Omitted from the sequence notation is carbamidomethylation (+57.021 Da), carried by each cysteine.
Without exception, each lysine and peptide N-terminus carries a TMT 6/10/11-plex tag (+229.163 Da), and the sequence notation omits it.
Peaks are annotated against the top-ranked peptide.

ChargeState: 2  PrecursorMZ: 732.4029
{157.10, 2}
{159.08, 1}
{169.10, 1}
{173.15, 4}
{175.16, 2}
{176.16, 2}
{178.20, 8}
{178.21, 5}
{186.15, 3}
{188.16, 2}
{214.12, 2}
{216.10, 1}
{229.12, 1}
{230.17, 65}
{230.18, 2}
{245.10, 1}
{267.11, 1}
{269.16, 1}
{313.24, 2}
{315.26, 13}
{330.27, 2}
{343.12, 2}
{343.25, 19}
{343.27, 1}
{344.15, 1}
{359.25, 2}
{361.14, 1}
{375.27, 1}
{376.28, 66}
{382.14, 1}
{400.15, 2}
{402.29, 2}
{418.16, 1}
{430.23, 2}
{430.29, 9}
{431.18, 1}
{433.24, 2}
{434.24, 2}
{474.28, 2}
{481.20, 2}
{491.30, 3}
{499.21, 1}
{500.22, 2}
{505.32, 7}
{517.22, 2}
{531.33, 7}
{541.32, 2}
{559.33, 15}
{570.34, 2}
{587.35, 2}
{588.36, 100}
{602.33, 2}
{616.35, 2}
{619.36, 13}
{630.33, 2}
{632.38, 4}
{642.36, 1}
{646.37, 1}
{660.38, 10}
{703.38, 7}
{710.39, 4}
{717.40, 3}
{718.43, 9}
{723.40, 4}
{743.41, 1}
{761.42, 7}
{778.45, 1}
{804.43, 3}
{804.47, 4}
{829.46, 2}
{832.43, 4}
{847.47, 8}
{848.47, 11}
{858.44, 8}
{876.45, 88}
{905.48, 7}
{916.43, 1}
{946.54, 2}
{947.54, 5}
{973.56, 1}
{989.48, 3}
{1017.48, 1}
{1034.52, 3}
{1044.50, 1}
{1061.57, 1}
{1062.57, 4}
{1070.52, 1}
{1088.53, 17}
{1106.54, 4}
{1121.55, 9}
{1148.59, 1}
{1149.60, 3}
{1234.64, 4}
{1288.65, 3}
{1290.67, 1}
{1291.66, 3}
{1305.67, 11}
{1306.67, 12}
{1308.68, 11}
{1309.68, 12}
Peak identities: 376.28 = y1 | 491.30 = y2 | 588.36 = y3 | 703.38 = y4 | 804.43 = y5 | 905.48 = y6 | 1034.52 = y7 | 1121.55 = y8 | 343.25 = b1 | 430.29 = b2 | 559.33 = b3 | 660.38 = b4 | 761.42 = b5 | 876.45 = b6 | 1088.53 = b8 | 359.25 = y1-NH3 | 474.28 = y2-NH3 | 570.34 = y3-H2O | 541.32 = b3-H2O | 642.36 = b4-H2O | 743.41 = b5-H2O | 858.44 = b6-H2O | 1070.52 = b8-H2O | 315.26 = a1 | 402.29 = a2 | 531.33 = a3 | 632.38 = a4 | 723.40 = p-H2O++ | 230.17 = tag ion
Sequence: LSETTDPDK
Assignment confidence: very strong
Other contenders: none found
Modified residues: only the fixed ones | Formula: C57[13C]8H108N12[15N]2O23 | Theoretical neutral mass: 1462.7921 Da | Explained intensity: 67% | Organism: Mus musculus | Measured neutral mass: 1462.791 Da | Residues whose order the peaks leave open: none

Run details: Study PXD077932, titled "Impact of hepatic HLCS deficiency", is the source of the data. Taxonomy: Mus musculus. The protease used was trypsin. MS instrument: Orbitrap Fusion Lumos | fragmentation: HCD.